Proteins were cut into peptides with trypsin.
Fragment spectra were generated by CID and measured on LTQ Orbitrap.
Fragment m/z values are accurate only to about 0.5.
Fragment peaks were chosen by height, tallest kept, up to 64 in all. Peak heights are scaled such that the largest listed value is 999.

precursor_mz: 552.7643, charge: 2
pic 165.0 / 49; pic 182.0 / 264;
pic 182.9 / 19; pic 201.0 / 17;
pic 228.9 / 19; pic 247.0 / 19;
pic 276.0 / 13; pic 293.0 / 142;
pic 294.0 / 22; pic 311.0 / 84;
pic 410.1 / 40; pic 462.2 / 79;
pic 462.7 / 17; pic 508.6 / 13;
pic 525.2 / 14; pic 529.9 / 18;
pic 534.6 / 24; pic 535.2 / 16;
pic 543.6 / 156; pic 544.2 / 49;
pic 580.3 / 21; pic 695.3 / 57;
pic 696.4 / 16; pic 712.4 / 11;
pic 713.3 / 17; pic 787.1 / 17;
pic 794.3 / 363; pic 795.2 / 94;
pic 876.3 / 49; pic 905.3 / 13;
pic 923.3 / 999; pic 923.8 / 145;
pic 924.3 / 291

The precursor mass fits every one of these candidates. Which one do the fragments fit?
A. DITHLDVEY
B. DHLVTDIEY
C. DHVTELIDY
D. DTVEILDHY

DITHLDVEY, listed as A. In terms of matched b and y ions, the counts are 11 for A, 5 for B, 5 for C and 3 for D.

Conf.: 99%
Marked peaks: 923.3 [b8], 794.3 [b7], 182.0 [y1], 543.6 [precursor-H2O 2+], 293.0 [y2-H2O], 795.2 [b7 isotope], 311.0 [y2], 462.2 [b8 2+], 695.3 [b6], 876.3 [y7], 165.0 [y1-NH3], 410.1 [y3], 580.3 [b5], 201.0 [a2], 696.4 [b6 isotope]